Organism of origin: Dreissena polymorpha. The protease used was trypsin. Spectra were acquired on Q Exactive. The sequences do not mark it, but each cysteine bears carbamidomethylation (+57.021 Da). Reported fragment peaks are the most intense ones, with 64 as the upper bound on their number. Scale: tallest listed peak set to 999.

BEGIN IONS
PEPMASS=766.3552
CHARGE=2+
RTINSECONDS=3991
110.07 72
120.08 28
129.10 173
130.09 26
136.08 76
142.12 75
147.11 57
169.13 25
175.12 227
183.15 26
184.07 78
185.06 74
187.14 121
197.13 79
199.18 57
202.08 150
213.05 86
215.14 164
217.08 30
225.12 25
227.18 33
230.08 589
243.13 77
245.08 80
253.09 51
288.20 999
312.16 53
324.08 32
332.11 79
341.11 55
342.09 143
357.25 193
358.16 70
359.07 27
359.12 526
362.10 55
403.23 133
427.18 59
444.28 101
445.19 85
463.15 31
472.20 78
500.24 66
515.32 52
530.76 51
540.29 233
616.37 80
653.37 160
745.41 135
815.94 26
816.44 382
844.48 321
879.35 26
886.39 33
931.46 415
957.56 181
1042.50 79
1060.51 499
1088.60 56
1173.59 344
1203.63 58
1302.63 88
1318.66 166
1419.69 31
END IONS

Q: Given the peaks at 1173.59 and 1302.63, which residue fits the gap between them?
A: The distance between the peaks is 129.04, which fits the residue mass of glutamate (E), 129.04.

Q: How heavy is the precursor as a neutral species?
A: Multiplying (m/z − 1.00728) by 2 gives a neutral mass of 1530.696 Da.

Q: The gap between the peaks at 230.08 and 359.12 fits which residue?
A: Here the gap is 129.04, a match for glutamate (E) with its residue mass of 129.04.

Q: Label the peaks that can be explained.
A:
y1 +R	175.12
y2 +I	288.20
y3 +D	403.23
y4 +H	540.29
y5 +L	653.37
y6 +Y	816.44
y7 +D	931.46
y8 +E	1060.51
y8++	530.76
y9 +L	1173.59
y10 +E	1302.63
b2 +ND	230.08
b3 +E	359.12
b4 +L	472.20
y8-H2O	1042.50
b2-NH3	213.05
b3-H2O	341.11
b3-NH3	342.09
a2	202.08
internal DE-CO	217.08
internal EL-H2O	225.12
internal EL	243.13
internal DE	245.08
internal HD	253.09
internal DEL	358.16
imm(H)	110.07
imm(Y)	136.08

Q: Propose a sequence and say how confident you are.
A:
1) NDELEDYLHDIR, confident
Further peaks fit a co-eluting peptide: LTDDMIVETASPLK (2+, m/z 766.90): y1 147.11, b2 215.14, y3 357.25, y4 444.28, b4 445.19, y5 515.32, y6 616.37, y7 745.41, y8 844.48, y9 957.56, y10 1088.60, y11 1203.63, y12 1318.66